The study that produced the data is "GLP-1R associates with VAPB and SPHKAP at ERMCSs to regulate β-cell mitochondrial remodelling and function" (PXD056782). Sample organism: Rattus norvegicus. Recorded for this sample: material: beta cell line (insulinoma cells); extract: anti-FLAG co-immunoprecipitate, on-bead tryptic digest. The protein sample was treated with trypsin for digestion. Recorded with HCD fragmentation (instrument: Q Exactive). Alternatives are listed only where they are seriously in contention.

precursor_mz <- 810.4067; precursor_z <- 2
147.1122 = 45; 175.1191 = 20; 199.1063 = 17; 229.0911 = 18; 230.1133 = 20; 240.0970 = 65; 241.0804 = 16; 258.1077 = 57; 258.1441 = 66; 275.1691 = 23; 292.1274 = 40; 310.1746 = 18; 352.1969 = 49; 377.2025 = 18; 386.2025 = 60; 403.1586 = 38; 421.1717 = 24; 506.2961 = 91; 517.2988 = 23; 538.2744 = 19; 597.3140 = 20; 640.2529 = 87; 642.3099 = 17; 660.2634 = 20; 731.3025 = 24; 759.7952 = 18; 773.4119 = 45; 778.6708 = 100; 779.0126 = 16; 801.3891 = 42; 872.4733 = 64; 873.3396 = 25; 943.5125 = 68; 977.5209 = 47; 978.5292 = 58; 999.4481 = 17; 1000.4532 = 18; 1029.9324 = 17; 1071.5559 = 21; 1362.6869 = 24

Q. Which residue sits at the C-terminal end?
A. K = lysine.

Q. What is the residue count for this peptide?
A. 13 residues long.

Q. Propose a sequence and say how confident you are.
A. QEYQQAVQQLEQK
Estimated confidence: 99%

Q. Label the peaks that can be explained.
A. y1 at 147.1122; a2 at 230.1133; b2-18 at 240.0970; b2-17 at 241.0804; b2 at 258.1077; y2-17 at 258.1441; y2 at 275.1691; internal YQ at 292.1274; y3-18 at 386.2025; b3-18 at 403.1586; b3 at 421.1717; y4 at 517.2988; b5-17 at 660.2634; b6-17 at 731.3025; y6 at 773.4119; parent-18^2 at 801.3891; y7 at 872.4733; y8 at 943.5125; y11 at 1362.6869

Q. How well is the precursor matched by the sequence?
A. Calc. m/z 810.4048, error +2.3 ppm.

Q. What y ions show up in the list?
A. y1, y2, y4, y6, y7, y8 and y11.